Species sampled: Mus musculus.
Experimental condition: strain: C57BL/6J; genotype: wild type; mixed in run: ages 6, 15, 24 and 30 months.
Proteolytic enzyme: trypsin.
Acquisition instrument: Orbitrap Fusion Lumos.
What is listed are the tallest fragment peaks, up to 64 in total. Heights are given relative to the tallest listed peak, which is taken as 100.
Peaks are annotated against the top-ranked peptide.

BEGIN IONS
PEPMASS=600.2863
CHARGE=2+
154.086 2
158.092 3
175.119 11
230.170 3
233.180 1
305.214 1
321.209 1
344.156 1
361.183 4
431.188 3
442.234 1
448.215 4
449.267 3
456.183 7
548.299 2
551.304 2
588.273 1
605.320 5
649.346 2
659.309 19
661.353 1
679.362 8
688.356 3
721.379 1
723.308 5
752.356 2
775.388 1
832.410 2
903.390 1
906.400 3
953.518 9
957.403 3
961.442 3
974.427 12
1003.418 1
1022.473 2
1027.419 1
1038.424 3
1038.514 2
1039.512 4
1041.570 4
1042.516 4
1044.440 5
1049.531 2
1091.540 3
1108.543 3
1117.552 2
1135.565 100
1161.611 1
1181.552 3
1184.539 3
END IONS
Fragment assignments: y1+ 175.12, y3+ 361.18, y4+ 448.22, y7+ 723.31, b3+ 548.30, b4+ 605.32, b5+ 752.36, y1-NH3+ 158.09, y3-NH3+ 344.16, y4-NH3+ 431.19, y6-CH4SO+ 588.27, y7-CH4SO+ 659.31, b5-CH4SO+ 688.36, b6-CH4SO+ 775.39, b7-CH4SO+ 832.41, a2+ 449.27, tag ion 305.21
Candidate: (tmtpro)-GDAGM(ox)SGER (confident)
Intensity explained: 25% | Bonds covered: 6 of 8 | From protein: Collagen alpha-2(IV) chain (Col4a2, P08122) | Location: 885-893 | Taxon: Mus musculus | Observed mass: 1198.558 Da